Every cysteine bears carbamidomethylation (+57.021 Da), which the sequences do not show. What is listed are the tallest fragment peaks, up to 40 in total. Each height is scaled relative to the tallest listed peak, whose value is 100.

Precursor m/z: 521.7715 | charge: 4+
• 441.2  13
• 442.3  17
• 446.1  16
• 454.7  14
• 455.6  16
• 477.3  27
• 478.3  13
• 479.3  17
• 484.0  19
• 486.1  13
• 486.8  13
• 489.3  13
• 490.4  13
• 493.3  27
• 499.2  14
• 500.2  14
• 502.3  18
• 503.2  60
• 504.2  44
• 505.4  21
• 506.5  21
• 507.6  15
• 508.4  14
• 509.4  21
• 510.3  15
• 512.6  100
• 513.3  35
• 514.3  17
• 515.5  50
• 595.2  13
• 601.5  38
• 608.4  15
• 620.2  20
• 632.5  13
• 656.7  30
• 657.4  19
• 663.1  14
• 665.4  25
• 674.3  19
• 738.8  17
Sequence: PELHMFQTQGKIGNQVEK - very high
Chemical formula: C91H146N26O28S; Precursor mass error: +2.3 ppm; Intensity explained: 22%; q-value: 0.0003; Precursor neutral mass: 2083.057 Da
Fragment assignments: 503.2 y4; 601.5 y11++; 477.3 b4; 665.4 y12++; 674.3 y6; 738.8 y13++; 486.8 y9++

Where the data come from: Recorded for this sample: run type: standard; material: synthetic tryptic peptide pool. Instrument: Orbitrap Fusion ETD, CID. Fragment m/z values are accurate only to about 0.5. The sample consists of synthetic peptides.